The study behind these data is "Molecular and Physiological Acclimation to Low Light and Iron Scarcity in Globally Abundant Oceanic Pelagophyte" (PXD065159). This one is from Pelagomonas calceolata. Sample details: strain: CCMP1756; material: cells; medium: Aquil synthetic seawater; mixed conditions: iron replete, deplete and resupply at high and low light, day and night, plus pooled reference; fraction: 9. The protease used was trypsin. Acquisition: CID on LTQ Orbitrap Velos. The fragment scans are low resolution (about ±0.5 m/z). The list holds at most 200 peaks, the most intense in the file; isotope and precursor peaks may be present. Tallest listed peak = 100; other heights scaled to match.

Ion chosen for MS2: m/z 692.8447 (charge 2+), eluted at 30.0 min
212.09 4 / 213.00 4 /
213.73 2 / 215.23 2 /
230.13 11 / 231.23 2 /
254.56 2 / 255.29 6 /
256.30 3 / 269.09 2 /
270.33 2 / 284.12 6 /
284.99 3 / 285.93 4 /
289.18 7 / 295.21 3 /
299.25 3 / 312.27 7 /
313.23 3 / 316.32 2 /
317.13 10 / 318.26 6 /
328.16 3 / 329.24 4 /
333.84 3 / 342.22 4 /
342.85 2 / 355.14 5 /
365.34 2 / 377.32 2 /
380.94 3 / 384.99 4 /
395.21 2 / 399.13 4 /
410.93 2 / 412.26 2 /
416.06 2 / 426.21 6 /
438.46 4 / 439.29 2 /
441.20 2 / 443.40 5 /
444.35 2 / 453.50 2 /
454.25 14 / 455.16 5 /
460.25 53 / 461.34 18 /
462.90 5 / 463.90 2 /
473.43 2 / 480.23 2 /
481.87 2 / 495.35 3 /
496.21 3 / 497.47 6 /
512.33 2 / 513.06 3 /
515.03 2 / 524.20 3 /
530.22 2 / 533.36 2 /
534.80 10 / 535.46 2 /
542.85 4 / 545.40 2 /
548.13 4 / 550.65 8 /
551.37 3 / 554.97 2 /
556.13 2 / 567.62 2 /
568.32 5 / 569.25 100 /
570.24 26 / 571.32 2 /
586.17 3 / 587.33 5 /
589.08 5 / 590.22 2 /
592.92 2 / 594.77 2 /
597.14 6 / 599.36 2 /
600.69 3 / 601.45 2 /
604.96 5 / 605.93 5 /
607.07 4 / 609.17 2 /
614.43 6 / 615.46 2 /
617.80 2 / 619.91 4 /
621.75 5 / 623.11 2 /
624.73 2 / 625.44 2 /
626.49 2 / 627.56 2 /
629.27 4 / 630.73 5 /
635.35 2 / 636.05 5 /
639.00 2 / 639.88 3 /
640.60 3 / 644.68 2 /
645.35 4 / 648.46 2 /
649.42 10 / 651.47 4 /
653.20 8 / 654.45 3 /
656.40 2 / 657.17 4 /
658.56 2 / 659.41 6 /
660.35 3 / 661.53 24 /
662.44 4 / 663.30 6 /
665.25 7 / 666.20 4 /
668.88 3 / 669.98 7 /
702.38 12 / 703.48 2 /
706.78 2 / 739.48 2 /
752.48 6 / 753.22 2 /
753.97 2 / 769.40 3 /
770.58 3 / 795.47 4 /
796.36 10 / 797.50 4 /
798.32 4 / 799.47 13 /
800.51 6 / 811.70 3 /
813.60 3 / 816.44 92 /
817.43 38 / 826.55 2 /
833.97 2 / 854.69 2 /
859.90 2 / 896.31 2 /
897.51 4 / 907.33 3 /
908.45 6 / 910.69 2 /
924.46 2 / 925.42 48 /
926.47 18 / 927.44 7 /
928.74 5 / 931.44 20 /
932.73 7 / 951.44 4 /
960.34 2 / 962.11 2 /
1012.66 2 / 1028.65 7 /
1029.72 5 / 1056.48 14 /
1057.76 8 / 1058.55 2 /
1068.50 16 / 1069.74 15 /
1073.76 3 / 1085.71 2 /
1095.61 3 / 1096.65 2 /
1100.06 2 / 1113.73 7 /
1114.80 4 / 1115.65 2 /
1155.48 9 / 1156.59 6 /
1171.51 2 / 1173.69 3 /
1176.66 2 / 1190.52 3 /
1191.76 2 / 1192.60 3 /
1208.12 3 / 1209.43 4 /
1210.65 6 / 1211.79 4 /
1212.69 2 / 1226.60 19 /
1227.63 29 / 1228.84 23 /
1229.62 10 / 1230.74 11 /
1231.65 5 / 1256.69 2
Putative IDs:
- (tmt)-SHDNLEMGPR 99%
Elemental formula: C54[13C]4H94N17[15N]O19S
Monoisotopic mass: 1383.6768 Da
Error: -1.4 ppm
Share of listed intensity explained: 44%
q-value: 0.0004
Protein's organism: Pelagomonas calceolata
Neutral mass: 1383.675 Da
Residues whose order the peaks leave open: G8-P9
Annotation:
* 569.25 = b(3)+
* 816.44 = y(7)+
* 460.25 = y(4)+
* 925.42 = b(6)+
* 817.43 = y(7)+ isotope
* 570.24 = b(3)+ isotope
* 931.44 = y(8)+
* 461.34 = y(4)+ isotope
* 926.47 = b(6)+ isotope
* 1068.50 = y(9)+
* 454.25 = b(2)+
* 1056.48 = b(7)+
* 702.38 = y(6)+
* 317.13 = b(1)+
* 796.36 = b(5)+
* 534.80 = y(9)++
* 289.18 = a(1)+
* 908.45 = b(6)-NH3+
* 1210.65 = b(9)+
* 426.21 = a(2)+
* 455.16 = b(2)+ isotope
* 797.50 = b(5)+ isotope
* 329.24 = y(3)+
* 1211.79 = b(9)+ isotope
* 1192.60 = b(9)-H2O+
* 703.48 = y(6)+ isotope